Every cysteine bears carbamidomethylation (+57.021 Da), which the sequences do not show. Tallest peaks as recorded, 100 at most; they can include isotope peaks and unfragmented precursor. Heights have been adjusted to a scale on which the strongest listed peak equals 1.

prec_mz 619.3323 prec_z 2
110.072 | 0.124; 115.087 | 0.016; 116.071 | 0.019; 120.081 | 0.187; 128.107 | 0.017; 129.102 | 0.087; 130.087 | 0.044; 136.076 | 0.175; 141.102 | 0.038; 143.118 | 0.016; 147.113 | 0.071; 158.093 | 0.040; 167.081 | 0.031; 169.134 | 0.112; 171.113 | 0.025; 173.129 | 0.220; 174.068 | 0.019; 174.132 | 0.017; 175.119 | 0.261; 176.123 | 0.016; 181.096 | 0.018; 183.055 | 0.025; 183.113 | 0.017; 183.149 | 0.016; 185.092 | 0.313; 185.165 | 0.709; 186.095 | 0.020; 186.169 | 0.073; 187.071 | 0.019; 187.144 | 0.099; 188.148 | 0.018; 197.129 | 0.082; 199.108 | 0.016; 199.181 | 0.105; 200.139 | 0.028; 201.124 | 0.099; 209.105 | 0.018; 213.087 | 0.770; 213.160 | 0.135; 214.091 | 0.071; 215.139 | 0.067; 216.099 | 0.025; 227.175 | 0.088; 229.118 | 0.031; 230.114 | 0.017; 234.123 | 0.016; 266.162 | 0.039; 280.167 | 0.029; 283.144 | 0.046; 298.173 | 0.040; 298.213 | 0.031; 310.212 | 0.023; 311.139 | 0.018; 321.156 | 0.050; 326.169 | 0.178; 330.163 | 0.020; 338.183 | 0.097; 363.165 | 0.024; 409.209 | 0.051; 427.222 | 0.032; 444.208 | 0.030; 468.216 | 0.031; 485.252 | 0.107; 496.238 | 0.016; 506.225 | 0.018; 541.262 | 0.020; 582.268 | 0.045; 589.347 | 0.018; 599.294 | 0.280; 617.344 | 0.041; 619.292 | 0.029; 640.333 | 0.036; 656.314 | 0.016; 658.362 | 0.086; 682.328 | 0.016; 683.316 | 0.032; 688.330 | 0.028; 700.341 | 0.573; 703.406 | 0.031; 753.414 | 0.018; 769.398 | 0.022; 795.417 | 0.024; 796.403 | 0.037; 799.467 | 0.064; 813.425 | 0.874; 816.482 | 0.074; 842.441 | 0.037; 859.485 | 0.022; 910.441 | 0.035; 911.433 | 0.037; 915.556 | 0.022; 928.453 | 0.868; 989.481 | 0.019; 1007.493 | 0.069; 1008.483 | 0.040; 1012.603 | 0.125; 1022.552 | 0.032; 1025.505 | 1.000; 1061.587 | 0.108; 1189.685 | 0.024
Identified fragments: 120.081 (Imm-F), 136.076 (Imm-Y), 158.093 (y1-NH3), 169.134 (internal VP-CO), 175.119 (y1), 176.123 (y1 isotope), 185.092 (internal PD-CO), 185.165 (a2), 186.095 (internal PD-CO isotope), 186.169 (a2 isotope), 187.144 (internal LT-CO), 188.148 (internal LT-CO isotope), 197.129 (internal VP), 201.124 (internal DL-CO), 213.087 (internal PD), 213.160 (b2), 214.091 (internal PD isotope), 215.139 (internal LT), 216.099 (internal TN), 229.118 (internal DL), 283.144 (internal FY-CO), 310.212 (b3), 311.139 (internal FY), 321.156 (y2-NH3), 326.169 (internal PDL), 338.183 (y2), 363.165 (internal TNF), 427.222 (internal PDLT), 444.208 (internal DLTN), 485.252 (y3), 541.262 (internal PDLTN), 582.268 (y4-NH3), 599.294 (y4), 682.328 (y5-H2O), 683.316 (y5-NH3), 688.330 (internal PDLTNF), 700.341 (y5), 753.414 (b7), 795.417 (y6-H2O), 796.403 (y6-NH3), 813.425 (y6), 910.441 (y7-H2O), 911.433 (y7-NH3), 928.453 (y7), 1007.493 (y8-H2O), 1008.483 (y8-NH3), 1025.505 (y8)
Top candidate: LVPDLTNFYR
Chance of being right: 0.99
Chemical formula: C58H88N14O16
Monoisotopic mass: 1236.6503 Da
Bond coverage: 8 of 9
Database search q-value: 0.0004
Cleavage: one end was not made by the enzyme
Order not fixed by the main ion series: L1-V2

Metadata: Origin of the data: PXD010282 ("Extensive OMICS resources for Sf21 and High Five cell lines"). Species listed for the study: Spodoptera frugiperda and Trichoplusia ni. Experimental condition: strain: Sf21; material: cells; extract: tryptic peptides, high pH reversed-phase prefractionated; method: MaxQuant Andromeda peak list, HCD FTMS. The digestion used trypsin. Fragment m/z values are singly charged equivalents where a charge could be assigned, and as recorded otherwise.